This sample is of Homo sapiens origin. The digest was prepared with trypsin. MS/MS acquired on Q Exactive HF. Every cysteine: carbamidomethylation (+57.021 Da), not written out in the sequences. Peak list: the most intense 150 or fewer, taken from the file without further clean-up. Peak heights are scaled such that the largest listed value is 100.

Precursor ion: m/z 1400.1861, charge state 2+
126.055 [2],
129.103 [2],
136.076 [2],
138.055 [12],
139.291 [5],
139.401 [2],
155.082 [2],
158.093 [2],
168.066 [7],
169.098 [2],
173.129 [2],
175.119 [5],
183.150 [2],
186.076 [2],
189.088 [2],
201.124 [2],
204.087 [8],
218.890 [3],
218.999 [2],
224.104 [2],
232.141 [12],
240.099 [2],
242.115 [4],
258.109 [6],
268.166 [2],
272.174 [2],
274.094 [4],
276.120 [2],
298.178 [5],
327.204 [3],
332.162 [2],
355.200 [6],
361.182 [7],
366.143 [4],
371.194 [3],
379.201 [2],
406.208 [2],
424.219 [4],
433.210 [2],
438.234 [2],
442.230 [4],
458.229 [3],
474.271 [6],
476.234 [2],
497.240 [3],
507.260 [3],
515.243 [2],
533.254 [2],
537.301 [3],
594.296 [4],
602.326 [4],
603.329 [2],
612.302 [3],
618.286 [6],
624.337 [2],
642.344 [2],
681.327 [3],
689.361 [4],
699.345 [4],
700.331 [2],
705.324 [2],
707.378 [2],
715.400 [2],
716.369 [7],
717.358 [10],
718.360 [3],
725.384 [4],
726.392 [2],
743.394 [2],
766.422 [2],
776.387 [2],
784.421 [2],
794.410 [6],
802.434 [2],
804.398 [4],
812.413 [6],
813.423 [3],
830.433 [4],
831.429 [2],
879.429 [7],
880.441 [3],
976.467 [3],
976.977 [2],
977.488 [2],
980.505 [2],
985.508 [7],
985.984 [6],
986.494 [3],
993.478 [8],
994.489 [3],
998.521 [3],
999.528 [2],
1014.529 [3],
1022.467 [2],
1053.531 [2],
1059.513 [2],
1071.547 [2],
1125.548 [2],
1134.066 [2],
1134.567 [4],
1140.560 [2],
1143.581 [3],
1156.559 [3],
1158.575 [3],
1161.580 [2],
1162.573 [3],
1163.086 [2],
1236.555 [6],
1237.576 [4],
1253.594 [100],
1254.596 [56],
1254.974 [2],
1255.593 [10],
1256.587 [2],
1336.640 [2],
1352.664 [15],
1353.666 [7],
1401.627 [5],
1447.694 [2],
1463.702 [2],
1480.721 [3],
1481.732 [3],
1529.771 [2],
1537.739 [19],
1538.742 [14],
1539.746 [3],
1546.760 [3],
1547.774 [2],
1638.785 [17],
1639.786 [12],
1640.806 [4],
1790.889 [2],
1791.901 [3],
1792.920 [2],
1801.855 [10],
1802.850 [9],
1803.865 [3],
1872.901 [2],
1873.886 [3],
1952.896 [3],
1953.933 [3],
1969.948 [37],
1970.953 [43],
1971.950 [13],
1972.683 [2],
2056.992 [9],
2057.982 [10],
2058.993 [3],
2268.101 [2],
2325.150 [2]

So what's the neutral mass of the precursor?
A neutral mass of 2798.358 Da follows from (m/z − 1.00728) × 2.

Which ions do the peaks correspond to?
y1 = 175.119; y2 = 232.141; y3 = 361.182; y4 = 474.271; y5 = 602.326; y6 = 716.369; y7 = 879.429; y8 = 993.478; y9 = 1156.559; y10 = 1253.594; y11 = 1352.664; y12 = 1480.721; y13 = 1537.739; y14 = 1638.785; y15 = 1801.855; y16 = 1872.901; y17 = 1969.948; y18 = 2056.992; y20++ = 1134.066; y21++ = 1162.573; b2 = 189.088; b3 = 276.120; b5 = 476.234; b6 = 533.254; b8 = 743.394; b9 = 830.433; b11 = 998.521; b12 = 1161.580; b15 = 1447.694; b16 = 1546.760; y1-NH3 = 158.093; y6-NH3 = 699.345; y8-NH3 = 976.467; y10-NH3 = 1236.555; y12-NH3 = 1463.702; y17-NH3 = 1952.896; y20-NH3++ = 1125.548; b3-H2O = 258.109; b4-H2O = 371.194; b5-H2O = 458.229; b6-H2O = 515.243; b7-H2O = 612.302; b8-H2O = 725.384; b9-H2O = 812.413; b11-H2O = 980.505; b12-H2O = 1143.581; b16-NH3 = 1529.771; a8 = 715.400; a9 = 802.434; GP internal = 155.082; PA internal = 169.098; SI-CO internal = 173.129; SI internal = 201.124; SGP-H2O internal = 224.104; SGP internal = 242.115; GPL internal = 268.166; PLS internal = 298.178; PAY internal = 332.162; ISGP internal = 355.200; PAYT internal = 433.210; PAYTGQ internal = 618.286; immonium Y = 136.076; y5 isotope = 603.329; b8-H2O isotope = 726.392; b9-H2O isotope = 813.423; b9 isotope = 831.429; y8 isotope = 994.489; b11 isotope = 999.528; y20++ isotope = 1134.567; y10 isotope = 1254.596; y10 2nd isotope = 1255.593; y10 3rd isotope = 1256.587; y11 isotope = 1353.666; y12 isotope = 1481.732; y13 isotope = 1538.742; y13 2nd isotope = 1539.746; b16 isotope = 1547.774; y14 isotope = 1639.786; y15 isotope = 1802.850; y15 2nd isotope = 1803.865; y17 isotope = 1970.953; y17 2nd isotope = 1971.950; y18 isotope = 2057.982; y18 2nd isotope = 2058.993

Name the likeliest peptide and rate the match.
TSSISGPLSPAYTGQVPYNYNQLEGR (confident, 99%)

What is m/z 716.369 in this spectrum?
For m/z 716.369, the assignment is y6: the last 6 residues (NQLEGR), charge 1+.

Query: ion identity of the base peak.
Peak at m/z 1253.594, assigned y10: the last 10 residues (PYNYNQLEGR), charge 1+.

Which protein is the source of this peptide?
Isoform 2 of Spectrin beta chain, non-erythrocytic 1 (SPTBN1, Q01082-3), residues 6 to 31.